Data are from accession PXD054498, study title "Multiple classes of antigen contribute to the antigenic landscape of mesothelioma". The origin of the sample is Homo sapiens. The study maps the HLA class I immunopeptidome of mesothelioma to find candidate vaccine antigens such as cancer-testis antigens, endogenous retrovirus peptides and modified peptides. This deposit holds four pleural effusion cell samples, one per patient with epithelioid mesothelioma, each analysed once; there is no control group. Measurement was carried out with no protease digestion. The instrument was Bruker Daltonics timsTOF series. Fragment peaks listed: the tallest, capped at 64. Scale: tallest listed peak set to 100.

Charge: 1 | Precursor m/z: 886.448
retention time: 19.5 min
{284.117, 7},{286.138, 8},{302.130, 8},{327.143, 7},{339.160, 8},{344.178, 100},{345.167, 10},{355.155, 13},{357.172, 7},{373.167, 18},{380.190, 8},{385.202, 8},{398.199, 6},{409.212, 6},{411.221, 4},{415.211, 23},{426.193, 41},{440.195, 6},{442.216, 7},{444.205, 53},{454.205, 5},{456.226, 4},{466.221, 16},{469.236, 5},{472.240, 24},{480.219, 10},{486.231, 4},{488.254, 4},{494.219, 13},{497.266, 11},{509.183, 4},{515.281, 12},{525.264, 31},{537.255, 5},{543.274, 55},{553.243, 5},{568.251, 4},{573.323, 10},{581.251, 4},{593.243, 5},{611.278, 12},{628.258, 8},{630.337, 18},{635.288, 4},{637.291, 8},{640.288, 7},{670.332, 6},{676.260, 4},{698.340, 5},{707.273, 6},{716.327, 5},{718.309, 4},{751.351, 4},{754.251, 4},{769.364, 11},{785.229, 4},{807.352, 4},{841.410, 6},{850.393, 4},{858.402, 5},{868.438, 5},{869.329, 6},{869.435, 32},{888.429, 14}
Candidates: {"VAVDSAPEV": "98%"}
Mods: none
Calculated mass: 885.4444 Da
Cleavages seen: 5 of 8
Protein match: Pre-mRNA-processing factor 17 (CDC40, O60508)
Order not fixed by the main ion series: V1-A2, V3-D4, P7-E8
Annotation:
y3	344.178
b6	543.274
precursor-NH3	869.435
b6-H2O	525.264
b5	472.240
y4	415.211
int. AVDS	373.167
a6	515.281
b8	769.364
b4	385.202
int. AVD	286.138
int. VDS	302.130
int. VDS-H2O	284.117
y7-H2O	698.340
precursor-H2O	868.438
y7	716.327
b8-H2O	751.351